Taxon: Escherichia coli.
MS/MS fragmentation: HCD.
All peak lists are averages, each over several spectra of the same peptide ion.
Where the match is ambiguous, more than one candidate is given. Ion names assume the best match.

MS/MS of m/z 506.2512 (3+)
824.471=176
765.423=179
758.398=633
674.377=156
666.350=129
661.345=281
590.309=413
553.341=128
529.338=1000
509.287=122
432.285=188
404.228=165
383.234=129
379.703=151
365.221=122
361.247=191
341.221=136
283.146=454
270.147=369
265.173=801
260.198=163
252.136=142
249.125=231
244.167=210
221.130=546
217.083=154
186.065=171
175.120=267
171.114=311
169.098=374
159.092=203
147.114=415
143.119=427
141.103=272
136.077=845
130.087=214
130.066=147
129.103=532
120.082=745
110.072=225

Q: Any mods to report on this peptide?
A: No modification to report.

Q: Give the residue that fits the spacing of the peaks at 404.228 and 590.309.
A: Difference 186.081, in line with tryptophan (W) (residue mass 186.079).

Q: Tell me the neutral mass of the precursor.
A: It comes to 1515.732 Da, via (m/z − 1.00728) × 3.

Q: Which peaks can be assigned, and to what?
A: 175.120 (y1); 404.228 (y3); 590.309 (y4); 661.345 (y5); 758.398 (y6); 379.703 (y6^2); 217.083 (b2); 159.092 (immonium W)

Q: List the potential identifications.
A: TDLTAQEPAWQTR, probability 0.99

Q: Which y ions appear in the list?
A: y1, y3, y4, y5 and y6.

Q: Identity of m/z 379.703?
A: Ion y6^2 is the peak at m/z 379.703: the last 6 residues (PAWQTR), charge 2+.

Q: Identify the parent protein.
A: NADH-quinone oxidoreductase subunit C/D (nuoC, P33599), residues 2 to 14.